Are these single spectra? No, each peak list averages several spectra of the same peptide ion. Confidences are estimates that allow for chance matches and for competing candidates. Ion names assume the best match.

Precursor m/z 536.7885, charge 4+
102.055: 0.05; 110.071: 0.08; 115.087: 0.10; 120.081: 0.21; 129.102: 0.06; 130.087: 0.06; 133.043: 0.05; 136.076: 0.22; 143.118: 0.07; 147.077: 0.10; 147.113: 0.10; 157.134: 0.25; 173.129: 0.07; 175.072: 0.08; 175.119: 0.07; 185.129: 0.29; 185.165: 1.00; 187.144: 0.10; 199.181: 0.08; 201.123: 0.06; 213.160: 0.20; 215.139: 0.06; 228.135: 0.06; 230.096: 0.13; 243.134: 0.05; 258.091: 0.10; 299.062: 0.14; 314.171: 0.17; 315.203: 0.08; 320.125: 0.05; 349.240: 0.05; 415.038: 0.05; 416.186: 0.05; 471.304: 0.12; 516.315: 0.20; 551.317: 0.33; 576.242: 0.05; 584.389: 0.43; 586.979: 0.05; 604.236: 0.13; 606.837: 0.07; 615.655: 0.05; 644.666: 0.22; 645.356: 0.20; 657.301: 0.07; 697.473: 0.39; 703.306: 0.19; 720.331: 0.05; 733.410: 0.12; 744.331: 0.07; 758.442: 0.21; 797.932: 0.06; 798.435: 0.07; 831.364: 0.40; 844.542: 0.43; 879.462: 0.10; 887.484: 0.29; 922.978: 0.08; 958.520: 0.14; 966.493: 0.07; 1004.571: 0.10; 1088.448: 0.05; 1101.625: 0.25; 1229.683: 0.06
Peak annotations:
185.165 a2
844.542 y7
584.389 y5
697.473 y6
551.317 y9++
1101.625 y9
644.666 y16+++
136.076 Imm-Y
120.081 Imm-F
213.160 b2
230.096 internal PC[Carbamidomethyl]-CO
733.410 y12++
471.304 y4
147.077 internal SS-CO
1004.571 y8
258.091 internal PC[Carbamidomethyl]
147.113 y1
879.462 y14++
922.978 y15++
175.072 internal SS
110.071 Imm-H
315.203 y3
966.493 y16++
606.837 y10-NH3++
798.435 y13++ isotope
1229.683 y10
201.123 y2-NH3
129.102 y1-H2O
130.087 y1-NH3
228.135 internal VQ
797.932 y13++
102.055 Imm-E
615.655 y15+++
133.043 Imm-C(cam)
349.240 y6++
Peptide matches:
1. VISSYEHVQPC[Carbamidomethyl]FIIRPAK (99%)
Modifications: carbamidomethylation on C11
Chemical formula: C98H154N26O26S
Intensity explained: 61%
Backbone bonds with an ion: 14 of 17
Protein: Keratin, type I cytoskeletal 39 (KRT39, Q6A163)
Location: 473-490
Residues the ladder does not order: V1-I2, H7-V8, P16-A17

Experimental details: Sample origin: Homo sapiens. The data were collected using HCD fragmentation.